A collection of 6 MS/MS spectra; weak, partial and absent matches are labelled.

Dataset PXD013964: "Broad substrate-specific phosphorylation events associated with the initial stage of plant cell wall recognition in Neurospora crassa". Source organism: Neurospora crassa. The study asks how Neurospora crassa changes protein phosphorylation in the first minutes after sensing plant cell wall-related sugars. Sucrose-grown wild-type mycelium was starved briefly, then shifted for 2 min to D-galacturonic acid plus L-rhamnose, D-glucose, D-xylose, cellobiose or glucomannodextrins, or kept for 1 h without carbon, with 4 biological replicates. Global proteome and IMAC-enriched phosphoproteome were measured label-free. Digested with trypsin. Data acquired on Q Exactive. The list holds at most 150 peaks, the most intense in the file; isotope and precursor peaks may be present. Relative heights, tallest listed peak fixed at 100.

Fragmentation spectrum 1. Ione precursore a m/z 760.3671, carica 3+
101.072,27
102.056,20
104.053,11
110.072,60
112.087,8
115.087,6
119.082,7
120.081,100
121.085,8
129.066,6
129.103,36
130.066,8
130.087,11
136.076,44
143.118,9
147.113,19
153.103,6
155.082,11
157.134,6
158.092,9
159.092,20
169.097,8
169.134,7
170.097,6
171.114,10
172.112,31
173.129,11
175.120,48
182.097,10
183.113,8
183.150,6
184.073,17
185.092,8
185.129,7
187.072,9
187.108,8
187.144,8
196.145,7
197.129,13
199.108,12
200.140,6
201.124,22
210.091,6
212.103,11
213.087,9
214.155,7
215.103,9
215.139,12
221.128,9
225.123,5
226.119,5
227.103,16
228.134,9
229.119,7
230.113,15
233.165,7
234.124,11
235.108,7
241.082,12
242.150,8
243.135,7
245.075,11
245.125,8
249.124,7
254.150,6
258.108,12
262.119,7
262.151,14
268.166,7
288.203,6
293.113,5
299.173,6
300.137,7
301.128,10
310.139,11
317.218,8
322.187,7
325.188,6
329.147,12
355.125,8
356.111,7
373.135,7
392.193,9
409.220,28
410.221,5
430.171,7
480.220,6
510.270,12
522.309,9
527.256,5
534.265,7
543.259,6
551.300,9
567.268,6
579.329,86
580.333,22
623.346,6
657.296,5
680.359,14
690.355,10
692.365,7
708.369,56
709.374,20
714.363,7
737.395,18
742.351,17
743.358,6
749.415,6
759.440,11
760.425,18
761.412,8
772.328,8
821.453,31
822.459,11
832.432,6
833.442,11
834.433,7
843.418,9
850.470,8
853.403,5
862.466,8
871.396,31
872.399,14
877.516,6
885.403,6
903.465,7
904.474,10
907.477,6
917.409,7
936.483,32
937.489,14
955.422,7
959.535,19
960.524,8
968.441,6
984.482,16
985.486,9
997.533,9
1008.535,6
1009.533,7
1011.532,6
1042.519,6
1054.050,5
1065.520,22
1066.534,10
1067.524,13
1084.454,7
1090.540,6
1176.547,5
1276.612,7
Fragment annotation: 175.120 y1 +R, 262.151 y2 +S, 409.220 y3 +F, 522.309 y4 +L, 579.329 y5 +G, 708.369 y6 +E, 821.453 y7 +L, 936.483 y8 +D, 1065.520 y9 +E, 215.103 b2 +VD, 329.147 b3 +N, 742.351 b6 +IHY, 871.396 b7 +E, 984.482 b8 +L, 158.092 y1-NH3, 245.125 y2-NH3, 392.193 y3-NH3, 690.355 y6-H2O, 1176.547 y10-NH3, 1276.612 y11-H2O, 1067.524 b9-H2O, 534.265 b9-H2O++, 187.108 a2, 714.363 a6, 143.118 GL-CO internal, 171.114 GL internal, 187.072 EG internal, 187.144 LT-CO internal, 197.129 LT-H2O internal, 200.140 NI-CO internal, 201.124 DL-CO internal, 212.103 TQ-H2O internal, 215.139 LT internal, 225.123 EL-H2O internal, 228.134 NI internal, 229.119 DL internal, 230.113 TQ internal, 235.108 FS internal, 243.135 EL internal, 245.075 ED internal, 258.108 QE internal, 293.113 YE internal, 301.128 HY internal, 355.125 QED-H2O internal, 373.135 QED internal, 430.171 HYE internal, 480.220 DNIH internal, 543.259 IHYE internal, 101.072 Q immonium, 102.056 E immonium, 110.072 H immonium, 112.087 R-NH3 immonium, 120.081 F immonium, 136.076 Y immonium, 121.085 F immonium 13C, 410.221 y3 13C, 580.333 y5 13C, 709.374 y6 13C, 743.358 b6 13C, 822.459 y7 13C, 872.399 b7 13C, 937.489 y8 13C, 985.486 b8 13C
Peptide: VDNIHYELTQEDLEGLFSR with an M+1 precursor, probability 65%; VDNIHYELTQ(deam)EDLEGLFSR, probability 30%

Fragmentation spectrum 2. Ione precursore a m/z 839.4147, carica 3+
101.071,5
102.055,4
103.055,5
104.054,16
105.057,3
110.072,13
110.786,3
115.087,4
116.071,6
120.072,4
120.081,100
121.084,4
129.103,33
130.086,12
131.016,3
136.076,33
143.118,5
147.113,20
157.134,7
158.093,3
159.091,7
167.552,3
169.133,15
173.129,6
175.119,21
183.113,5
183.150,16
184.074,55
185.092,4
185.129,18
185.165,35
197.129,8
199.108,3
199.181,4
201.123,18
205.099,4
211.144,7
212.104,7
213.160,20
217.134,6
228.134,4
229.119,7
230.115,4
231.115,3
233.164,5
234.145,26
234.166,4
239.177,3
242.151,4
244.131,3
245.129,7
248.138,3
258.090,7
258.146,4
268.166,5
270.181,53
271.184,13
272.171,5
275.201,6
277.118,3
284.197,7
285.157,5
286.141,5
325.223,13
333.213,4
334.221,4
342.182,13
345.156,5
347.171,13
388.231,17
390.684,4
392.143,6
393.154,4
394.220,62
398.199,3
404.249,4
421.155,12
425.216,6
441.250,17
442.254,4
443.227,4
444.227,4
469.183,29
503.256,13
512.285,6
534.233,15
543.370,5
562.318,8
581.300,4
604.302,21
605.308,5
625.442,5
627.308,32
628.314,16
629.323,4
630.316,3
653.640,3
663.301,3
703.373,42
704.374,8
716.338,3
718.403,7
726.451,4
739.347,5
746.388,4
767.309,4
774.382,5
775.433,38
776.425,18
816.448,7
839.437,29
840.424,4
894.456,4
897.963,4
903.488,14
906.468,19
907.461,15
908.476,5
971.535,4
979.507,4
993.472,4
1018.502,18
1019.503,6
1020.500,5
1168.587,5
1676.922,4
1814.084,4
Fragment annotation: 175.119 y1 +R, 388.231 y3 +NV, 503.256 y4 +D, 604.302 y5 +T, 703.373 y6 +V, 816.448 y7 +L, 903.488 y8 +S, 1018.502 y9 +D, 347.171 b3 +QFA, 767.309 b6 +PC(cam)Y, 993.472 b8 +LI, 158.093 y1-NH3, 101.071 a1, 248.138 a2, 392.143 FED internal, 421.155 PC(cam)Y internal, 534.233 PC(cam)YL internal, 102.055 E immonium, 120.081 F immonium, 136.076 Y immonium, 121.084 F immonium 13C, 605.308 y5 13C, 704.374 y6 13C, 1019.503 y9 13C, 1020.500 y9 13C2
Peptide: QFAPC(cam)YLIFEDLDSLVTDNVR with an M+1 precursor, probability 99%
Mods: carbamidomethylation on C5
Share of listed intensity explained: 28%
Backbone bonds with an ion: 11 of 20
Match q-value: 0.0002
Residues whose order the peaks leave open: Q1-A3, P4-Y6, F9-L12, N19-V20

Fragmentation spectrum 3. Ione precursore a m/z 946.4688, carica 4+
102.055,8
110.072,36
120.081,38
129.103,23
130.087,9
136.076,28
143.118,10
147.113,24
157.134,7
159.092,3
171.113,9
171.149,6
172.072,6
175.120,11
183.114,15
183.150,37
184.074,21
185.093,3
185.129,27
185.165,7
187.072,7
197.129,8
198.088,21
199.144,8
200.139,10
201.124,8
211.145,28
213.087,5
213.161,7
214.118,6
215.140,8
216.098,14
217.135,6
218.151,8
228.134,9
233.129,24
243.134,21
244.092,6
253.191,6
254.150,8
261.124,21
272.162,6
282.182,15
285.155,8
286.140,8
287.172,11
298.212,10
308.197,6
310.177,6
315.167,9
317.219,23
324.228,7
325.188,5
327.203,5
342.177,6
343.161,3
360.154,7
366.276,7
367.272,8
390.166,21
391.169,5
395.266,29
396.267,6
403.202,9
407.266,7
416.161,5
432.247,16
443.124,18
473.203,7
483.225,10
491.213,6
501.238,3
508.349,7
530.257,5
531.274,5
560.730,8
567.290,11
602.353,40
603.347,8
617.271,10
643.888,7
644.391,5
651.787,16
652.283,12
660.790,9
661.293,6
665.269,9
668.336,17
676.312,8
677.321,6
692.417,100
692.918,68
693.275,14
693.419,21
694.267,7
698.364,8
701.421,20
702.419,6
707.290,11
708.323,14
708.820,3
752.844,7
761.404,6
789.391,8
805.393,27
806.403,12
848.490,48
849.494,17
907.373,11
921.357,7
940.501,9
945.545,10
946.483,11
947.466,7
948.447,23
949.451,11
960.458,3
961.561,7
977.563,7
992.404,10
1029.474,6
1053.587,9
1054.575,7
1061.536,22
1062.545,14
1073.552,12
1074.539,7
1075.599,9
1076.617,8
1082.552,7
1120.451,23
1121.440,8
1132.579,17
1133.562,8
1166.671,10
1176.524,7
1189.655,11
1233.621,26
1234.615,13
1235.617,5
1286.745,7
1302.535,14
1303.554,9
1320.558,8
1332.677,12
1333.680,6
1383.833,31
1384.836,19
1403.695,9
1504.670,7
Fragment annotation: 147.113 y1 +K, 317.219 y3 +GL, 432.247 y4 +D, 602.353 y6 +GI, 701.421 y7 +V, 848.490 y8 +F, 1189.655 y11 +NNI, 216.098 b3 +GSA, 315.167 b4 +V, 1029.474 b11, 129.103 y1-H2O, 130.087 y1-NH3, 198.088 b3-H2O, 483.225 b6-H2O, 287.172 a4, 228.134 AVG internal, 285.155 IGN internal, 286.140 VGE internal, 325.188 NIP internal, 342.177 LNN internal, 343.161 GIDG internal, 390.166 PYE internal, 416.161 PSAC(cam) internal, 491.213 PYET internal, 676.312 PSAC(cam)LF internal, 707.290 PYETTD internal, 102.055 E immonium, 120.081 F immonium, 136.076 Y immonium, 391.169 PYE internal 13C, 677.321 PSAC(cam)LF internal 13C, 702.419 y7 13C, 849.494 y8 13C
Peptide: GSAVGEPSAC(cam)LFIGNIPYETTDAELNNIFVGIDGLK with an M+1 precursor, probability 55%; GSAVGEPSAC(cam)LFIGN(deam)IPYETTDAELNNIFVGIDGLK, probability 30%

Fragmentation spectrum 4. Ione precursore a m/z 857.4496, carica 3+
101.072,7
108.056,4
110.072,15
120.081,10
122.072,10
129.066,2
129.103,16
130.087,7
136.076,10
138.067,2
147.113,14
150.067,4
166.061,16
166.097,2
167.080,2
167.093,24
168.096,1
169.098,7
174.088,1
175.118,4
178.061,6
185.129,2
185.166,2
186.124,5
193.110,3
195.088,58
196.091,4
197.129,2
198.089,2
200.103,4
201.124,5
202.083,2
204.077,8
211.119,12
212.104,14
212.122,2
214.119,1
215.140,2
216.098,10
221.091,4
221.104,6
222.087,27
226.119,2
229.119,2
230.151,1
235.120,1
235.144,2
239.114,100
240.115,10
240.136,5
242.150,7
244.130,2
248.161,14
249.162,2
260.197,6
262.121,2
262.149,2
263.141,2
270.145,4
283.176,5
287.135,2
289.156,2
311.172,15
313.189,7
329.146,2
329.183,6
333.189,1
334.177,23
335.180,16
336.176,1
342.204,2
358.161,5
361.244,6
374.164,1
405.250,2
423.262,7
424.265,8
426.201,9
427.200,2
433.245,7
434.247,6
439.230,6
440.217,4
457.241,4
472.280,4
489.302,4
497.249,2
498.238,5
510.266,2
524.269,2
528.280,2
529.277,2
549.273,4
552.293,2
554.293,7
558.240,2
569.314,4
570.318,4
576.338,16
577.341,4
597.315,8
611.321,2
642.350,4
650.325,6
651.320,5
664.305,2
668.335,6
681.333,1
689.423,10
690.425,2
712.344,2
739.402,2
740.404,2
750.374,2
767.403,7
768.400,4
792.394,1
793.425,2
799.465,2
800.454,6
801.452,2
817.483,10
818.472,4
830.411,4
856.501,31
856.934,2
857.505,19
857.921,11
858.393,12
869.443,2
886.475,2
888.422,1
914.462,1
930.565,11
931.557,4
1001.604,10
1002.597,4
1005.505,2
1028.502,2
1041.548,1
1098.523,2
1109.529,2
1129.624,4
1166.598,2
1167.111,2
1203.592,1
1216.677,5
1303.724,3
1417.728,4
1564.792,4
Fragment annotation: 147.113 y1 +K, 248.161 y2 +T, 361.244 y3 +I, 489.302 y4 +Q, 576.338 y5 +S, 689.423 y6 +L, 817.483 y7 +Q, 930.565 y8 +I, 1001.604 y9 +A, 1216.677 y11 +SQ, 1303.724 y12 +S, 239.114 b2 +TH, 549.273 b5 +PNV, 664.305 b6 +D, 792.394 b7 +K, 1005.505 b9 +NV, 129.103 y1-H2O, 130.087 y1-NH3, 230.151 y2-H2O, 472.280 y4-NH3, 799.465 y7-H2O, 800.454 y7-NH3, 221.104 b2-H2O, 888.422 b8-H2O, 668.335 b12-H2O++, 712.344 b13-NH3++, 1203.592 b22-NH3++, 211.119 a2, 287.135 SQA internal, 311.172 PNV internal, 313.189 QAI internal, 329.146 NVD internal, 329.183 QLS internal, 426.201 PNVD internal, 457.241 NVDK internal, 554.293 PNVDK internal, 101.072 Q immonium, 110.072 H immonium, 120.081 F immonium, 212.122 a2 13C, 240.115 b2 13C, 249.162 y2 13C, 427.200 PNVD internal 13C, 577.341 y5 13C, 690.425 y6 13C, 801.452 y7-NH3 13C
Peptide: THPNVDKNVFNSSQAIQLSQITK with an M+1 precursor, probability 60%; THPNVDKN(deam)VFNSSQAIQLSQITK, probability 20%; THPNVDKNVFN(deam)SSQAIQLSQITK, probability 15%

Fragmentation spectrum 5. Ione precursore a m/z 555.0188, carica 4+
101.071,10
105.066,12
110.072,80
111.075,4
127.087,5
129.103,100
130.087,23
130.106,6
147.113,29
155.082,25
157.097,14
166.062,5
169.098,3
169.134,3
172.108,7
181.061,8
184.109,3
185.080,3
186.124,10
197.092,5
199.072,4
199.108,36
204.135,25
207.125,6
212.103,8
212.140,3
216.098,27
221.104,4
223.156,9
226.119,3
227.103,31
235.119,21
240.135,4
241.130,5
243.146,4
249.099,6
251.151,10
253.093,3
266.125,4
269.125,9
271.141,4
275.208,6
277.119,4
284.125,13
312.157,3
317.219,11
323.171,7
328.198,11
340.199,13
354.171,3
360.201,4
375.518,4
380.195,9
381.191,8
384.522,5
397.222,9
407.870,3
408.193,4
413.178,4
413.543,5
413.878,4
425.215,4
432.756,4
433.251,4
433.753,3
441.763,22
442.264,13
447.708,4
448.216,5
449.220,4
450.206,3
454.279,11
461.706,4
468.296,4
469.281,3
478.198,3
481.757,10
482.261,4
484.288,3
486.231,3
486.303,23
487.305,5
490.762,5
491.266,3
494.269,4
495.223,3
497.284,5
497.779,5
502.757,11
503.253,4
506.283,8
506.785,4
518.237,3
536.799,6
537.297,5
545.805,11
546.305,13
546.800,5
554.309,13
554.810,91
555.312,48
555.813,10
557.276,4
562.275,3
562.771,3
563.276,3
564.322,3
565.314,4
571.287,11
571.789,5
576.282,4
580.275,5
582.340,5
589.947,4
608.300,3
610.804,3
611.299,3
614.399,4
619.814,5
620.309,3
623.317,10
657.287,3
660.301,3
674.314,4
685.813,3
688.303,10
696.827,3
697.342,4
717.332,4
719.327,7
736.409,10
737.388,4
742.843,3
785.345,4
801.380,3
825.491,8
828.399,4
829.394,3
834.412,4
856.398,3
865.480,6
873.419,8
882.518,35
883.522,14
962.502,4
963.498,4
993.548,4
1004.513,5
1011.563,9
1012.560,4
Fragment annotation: 147.113 y1 +K, 204.135 y2 +G, 962.502 y9, 481.757 y9++, 545.805 y10++ +K, 828.399 y15++, 212.103 b2 +NP, 129.103 y1-H2O, 130.087 y1-NH3, 186.124 y2-H2O, 536.799 y10-H2O++, 660.301 b6-NH3, 184.109 a2, 110.072 H immonium, 111.075 H immonium 13C, 130.106 y1-H2O 13C, 482.261 y9++ 13C, 537.297 y10-H2O++ 13C, 546.305 y10++ 13C, 963.498 y9 13C
Peptide: NPRHGDTMSMKALIMNSQ(deam)GK, probability 20%; NPRHGDTMSMKALIMN(deam)SQGK, probability 15%

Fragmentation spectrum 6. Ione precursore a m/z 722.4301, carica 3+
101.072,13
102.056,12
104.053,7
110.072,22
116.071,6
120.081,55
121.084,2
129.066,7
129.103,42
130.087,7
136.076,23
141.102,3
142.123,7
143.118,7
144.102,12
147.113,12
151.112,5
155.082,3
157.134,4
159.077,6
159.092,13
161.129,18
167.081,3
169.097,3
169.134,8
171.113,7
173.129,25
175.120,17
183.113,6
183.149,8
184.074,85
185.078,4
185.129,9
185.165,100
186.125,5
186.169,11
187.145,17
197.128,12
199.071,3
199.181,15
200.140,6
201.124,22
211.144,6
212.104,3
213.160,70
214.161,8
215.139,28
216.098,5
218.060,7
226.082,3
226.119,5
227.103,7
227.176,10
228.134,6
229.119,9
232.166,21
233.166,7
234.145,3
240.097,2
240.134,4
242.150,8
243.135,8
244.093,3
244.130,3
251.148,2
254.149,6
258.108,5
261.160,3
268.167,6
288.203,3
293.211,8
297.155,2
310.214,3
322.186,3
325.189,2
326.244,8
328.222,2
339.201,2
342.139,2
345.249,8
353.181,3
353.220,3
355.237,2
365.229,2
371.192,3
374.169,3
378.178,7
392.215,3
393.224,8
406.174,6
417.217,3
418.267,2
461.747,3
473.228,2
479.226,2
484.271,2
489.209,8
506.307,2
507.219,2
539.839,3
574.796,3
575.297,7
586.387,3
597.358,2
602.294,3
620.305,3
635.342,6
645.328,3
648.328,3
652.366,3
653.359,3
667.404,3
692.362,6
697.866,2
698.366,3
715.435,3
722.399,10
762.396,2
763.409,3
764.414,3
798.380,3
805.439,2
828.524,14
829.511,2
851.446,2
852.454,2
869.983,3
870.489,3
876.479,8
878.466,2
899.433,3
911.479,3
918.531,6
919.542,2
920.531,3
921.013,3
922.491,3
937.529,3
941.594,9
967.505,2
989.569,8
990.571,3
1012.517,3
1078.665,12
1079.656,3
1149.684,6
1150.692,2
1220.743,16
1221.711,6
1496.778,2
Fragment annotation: -
Peptide: not identified